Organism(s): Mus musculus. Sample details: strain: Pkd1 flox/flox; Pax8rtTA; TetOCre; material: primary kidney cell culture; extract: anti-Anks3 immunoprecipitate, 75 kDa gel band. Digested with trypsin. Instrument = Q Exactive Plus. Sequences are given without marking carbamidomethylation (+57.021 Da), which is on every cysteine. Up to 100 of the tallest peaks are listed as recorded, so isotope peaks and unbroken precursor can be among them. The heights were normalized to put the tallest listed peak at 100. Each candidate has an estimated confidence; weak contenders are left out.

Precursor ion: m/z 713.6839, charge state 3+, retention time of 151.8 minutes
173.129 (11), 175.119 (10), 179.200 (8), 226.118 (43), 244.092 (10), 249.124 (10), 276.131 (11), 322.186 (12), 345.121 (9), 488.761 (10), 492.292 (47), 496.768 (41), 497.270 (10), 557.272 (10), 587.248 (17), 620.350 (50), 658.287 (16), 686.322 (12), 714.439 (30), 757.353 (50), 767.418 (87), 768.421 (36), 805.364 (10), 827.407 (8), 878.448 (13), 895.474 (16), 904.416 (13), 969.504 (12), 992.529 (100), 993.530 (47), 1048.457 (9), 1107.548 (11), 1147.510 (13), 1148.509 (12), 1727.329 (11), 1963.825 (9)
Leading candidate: VPSCLEAFQDPQFQGLFR
Estimated confidence: confident, 99%
Modified residues: only the fixed ones | Chemical formula: C97H143N25O28S | Monoisotopic mass: 2138.0255 Da | Mass error: +2.0 ppm | Cleavages seen: 12 of 17 | Order not fixed by the main ion series: V1-L5, G15-L16
Annotated peaks: 175.119 (y1) | 322.186 (y2) | 492.292 (y4) | 620.350 (y5) | 767.418 (y6) | 895.474 (y7) | 992.529 (y8) | 496.768 (y8²⁺) | 1107.548 (y9) | 557.272 (b5) | 686.322 (b6) | 757.353 (b7) | 904.416 (b8) | 1147.510 (b10) | 878.448 (y7-NH3) | 226.118 (internal-PQ) | 244.092 (internal-QD) | 345.121 (internal-PSC) | 587.248 (internal-PSCLE) | 658.287 (internal-PSCLEA) | 497.270 (y8²⁺ isotope) | 768.421 (y6 isotope) | 993.530 (y8 isotope) | 1148.509 (b10 isotope)